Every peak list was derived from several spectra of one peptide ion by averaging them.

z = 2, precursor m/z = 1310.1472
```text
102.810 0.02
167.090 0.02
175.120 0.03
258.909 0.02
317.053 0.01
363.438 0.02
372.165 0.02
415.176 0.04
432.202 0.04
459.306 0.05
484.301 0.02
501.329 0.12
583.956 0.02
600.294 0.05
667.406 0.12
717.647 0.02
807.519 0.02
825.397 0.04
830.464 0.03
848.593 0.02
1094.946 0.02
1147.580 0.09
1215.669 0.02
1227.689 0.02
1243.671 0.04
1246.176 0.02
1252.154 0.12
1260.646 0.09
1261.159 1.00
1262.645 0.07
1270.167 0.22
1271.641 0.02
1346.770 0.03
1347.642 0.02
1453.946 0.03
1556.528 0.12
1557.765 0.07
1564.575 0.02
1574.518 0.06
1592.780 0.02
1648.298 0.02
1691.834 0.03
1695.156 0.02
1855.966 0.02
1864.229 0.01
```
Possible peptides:
* (itraq4)-LSRPS(ph)YGSISSLPGPAPQPAPC(cam)R (confidence 0.80)
Annotated peaks: y1 = 175.120, y3 = 432.202, y5 = 600.294, y7 = 825.397, y11 = 1147.580, y12 = 1260.646, y13 = 1347.642, y17 = 1691.834, b3 = 501.329, y3-NH3 = 415.176, b3-NH3 = 484.301, b5-H3PO4 = 667.406, b6-H3PO4 = 830.464, precursor-H3PO4^2 = 1261.159

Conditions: Source organism: Mus musculus. Method used for fragmentation: HCD.